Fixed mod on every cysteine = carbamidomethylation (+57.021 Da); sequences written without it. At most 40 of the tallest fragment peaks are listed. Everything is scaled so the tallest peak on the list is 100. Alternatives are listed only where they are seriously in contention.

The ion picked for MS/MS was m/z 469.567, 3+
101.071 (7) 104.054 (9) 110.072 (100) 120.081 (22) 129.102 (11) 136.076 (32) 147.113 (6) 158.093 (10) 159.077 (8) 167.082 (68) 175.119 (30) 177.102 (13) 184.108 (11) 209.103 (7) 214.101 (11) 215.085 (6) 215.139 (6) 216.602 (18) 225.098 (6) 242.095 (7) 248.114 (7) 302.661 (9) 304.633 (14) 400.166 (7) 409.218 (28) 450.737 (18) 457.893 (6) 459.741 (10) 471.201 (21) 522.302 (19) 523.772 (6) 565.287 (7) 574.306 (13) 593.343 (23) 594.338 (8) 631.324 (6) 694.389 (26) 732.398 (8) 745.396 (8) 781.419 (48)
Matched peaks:
y1 +R: 175.119
y3 +SF: 409.218
y4 +L: 522.302
y5 +A: 593.343
y6 +T: 694.389
y7 +S: 781.419
y8++ +H: 459.741
y10++ +GA: 523.772
y1-NH3: 158.093
y8-H2O++: 450.737
y11-H2O++: 565.287
b2-H2O: 242.095
b4-H2O: 400.166
b5-H2O: 471.201
b6-H2O++: 304.633
a1: 101.071
int. TG: 159.077
int. AH: 209.103
int. HS: 225.098
immonium M: 104.054
immonium H: 110.072
immonium F: 120.081
Best match: QMTGAHSTALSFR, probability 0.99
Chemical formula: C59H95N19O19S
Explained intensity: 64%
Backbone bonds with an ion: 8 of 12
Taxon: Echinococcus multilocularis
Neutral mass: 1405.679 Da

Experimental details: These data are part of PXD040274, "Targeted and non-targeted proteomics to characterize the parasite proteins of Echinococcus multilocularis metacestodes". Sample origin: Echinococcus multilocularis. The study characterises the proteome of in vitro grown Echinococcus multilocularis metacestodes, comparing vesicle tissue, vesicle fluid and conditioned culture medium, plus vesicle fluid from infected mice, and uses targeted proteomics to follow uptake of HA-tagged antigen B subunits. Experimental condition: material: metacestode vesicle tissue; method: nanoLC C18, Q Exactive, data-dependent label-free. Peptides were produced with trypsin as the protease. Fragmentation method: HCD.